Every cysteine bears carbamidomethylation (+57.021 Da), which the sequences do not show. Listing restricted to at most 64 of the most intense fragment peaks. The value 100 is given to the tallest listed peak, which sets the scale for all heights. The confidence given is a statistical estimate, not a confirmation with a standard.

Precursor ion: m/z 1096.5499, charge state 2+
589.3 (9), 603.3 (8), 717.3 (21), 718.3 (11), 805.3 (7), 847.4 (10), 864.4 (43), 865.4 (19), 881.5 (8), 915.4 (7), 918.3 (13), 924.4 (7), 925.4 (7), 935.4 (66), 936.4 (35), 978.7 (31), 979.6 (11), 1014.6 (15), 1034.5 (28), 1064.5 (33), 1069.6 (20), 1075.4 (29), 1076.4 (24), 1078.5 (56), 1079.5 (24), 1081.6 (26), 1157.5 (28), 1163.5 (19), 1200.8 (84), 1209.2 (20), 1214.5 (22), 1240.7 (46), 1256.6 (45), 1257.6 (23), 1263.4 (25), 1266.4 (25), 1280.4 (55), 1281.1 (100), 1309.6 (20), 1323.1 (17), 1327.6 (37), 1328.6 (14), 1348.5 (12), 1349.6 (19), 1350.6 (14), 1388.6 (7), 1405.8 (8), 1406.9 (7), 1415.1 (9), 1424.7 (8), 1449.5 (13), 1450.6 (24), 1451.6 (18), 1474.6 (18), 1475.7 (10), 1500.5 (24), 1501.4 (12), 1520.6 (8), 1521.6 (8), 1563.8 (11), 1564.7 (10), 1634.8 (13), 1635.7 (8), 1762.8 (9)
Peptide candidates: {"LLLEAMDELEVAFNNTNVR as its M+1 isotope": "75%"}
Precursor neutral mass: 2191.085 Da (M+1 peak)
Fragment matches: 603.3 -> y5, 717.3 -> y6, 718.3 -> y6 13C, 847.4 -> y7-NH3, 864.4 -> y7, 865.4 -> y7 13C, 915.4 -> b8, 935.4 -> y8, 936.4 -> y8 13C, 1034.5 -> y9, 1157.5 -> b10, 1163.5 -> y10, 1256.6 -> b11, 1257.6 -> b11 13C, 1309.6 -> b12-H2O, 1327.6 -> b12, 1328.6 -> b12 13C, 1388.6 -> y12-NH3, 1405.8 -> y12, 1406.9 -> y12 13C, 1474.6 -> b13, 1475.7 -> b13 13C, 1520.6 -> y13, 1521.6 -> y13 13C

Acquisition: The sample analysed here came from Homo sapiens. The protein sample was treated with trypsin for digestion. Acquired on LTQ Orbitrap Velos. Fragment tolerance: 0.5 m/z.